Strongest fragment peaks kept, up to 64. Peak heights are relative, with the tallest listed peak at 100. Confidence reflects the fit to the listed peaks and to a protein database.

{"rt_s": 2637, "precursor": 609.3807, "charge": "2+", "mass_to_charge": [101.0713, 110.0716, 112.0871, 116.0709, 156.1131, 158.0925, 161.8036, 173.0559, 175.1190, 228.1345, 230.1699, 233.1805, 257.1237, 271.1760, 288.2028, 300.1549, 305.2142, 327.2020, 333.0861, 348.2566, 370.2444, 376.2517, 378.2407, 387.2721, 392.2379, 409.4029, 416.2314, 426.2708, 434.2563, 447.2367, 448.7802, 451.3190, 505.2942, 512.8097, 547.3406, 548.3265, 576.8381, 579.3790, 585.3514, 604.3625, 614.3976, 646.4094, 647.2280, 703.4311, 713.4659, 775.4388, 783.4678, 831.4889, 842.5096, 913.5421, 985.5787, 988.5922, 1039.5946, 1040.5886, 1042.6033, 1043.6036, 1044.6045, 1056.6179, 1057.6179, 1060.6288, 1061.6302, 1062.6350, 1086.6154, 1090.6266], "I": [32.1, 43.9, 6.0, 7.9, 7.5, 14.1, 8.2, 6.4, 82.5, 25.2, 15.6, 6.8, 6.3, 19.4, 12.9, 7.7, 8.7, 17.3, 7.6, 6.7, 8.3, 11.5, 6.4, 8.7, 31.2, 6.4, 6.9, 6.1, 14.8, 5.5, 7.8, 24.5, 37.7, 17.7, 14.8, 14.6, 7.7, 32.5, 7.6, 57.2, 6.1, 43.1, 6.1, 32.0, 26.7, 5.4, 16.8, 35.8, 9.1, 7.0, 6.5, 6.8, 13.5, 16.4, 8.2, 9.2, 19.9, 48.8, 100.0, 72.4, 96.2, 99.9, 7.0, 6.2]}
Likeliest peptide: [+304.2071]-AEVVQVIR, 99%
PTMs: a TMTpro tag on the N-terminus
Elemental formula: C48[13C]7H97N13[15N]2O15
Precursor error: +0.4 ppm
Matched intensity: 32%
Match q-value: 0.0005
Protein match: Coiled-coil domain-containing protein 86 (CCDC86, Q9H6F5)
Observed mass: 1216.747 Da
What each peak is:
175.1190  y1
288.2028  y2
387.2721  y3
614.3976  y5
713.4659  y6
842.5096  y7
376.2517  b1
505.2942  b2
604.3625  b3
703.4311  b4
831.4889  b5
158.0925  y1-NH3
271.1760  y2-NH3
370.2444  y3-NH3
348.2566  a1
327.2020  internal VVQ
426.2708  internal VVQV
101.0713  immonium Q
112.0871  immonium R-NH3
305.2142  whole tag

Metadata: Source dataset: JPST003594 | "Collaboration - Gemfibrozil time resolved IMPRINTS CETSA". The sample was taken from Homo sapiens. The sample: strain: PC3; fraction: 8. The digesting enzyme was trypsin. Tandem mass spectra were obtained on Q Exactive by means of HCD fragmentation.